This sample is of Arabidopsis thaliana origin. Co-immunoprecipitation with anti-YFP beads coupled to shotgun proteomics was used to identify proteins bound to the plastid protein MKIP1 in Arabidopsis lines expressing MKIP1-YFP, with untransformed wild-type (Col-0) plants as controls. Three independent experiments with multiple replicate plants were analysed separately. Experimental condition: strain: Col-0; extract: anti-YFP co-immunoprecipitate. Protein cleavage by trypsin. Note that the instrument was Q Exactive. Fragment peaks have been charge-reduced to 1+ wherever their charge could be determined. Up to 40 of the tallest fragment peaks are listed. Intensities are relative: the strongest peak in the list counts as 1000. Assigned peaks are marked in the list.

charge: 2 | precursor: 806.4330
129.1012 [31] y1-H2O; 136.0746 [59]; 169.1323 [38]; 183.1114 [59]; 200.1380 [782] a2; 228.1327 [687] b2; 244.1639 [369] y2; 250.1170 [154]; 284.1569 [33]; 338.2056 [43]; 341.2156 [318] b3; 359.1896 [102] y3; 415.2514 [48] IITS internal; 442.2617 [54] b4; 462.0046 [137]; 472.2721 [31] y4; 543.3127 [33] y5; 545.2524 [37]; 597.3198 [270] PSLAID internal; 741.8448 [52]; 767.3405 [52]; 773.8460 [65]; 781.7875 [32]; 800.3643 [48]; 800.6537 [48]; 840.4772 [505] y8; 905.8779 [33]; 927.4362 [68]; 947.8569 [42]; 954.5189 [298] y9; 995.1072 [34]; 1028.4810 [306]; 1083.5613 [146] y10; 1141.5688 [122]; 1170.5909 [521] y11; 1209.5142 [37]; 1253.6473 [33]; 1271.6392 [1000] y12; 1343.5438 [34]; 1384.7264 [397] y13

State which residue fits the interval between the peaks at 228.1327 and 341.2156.
Peak-to-peak difference 113.0829; matches leucine or isoleucine (L/I), residue mass 113.0841.

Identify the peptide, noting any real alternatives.
1. NIITSENPSLAIDPK 0.99

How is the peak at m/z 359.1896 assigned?
m/z 359.1896 is y3: the last 3 residues (DPK), charge 1+.

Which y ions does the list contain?
y2, y3, y4, y5, y8, y9, y10, y11, y12 and y13.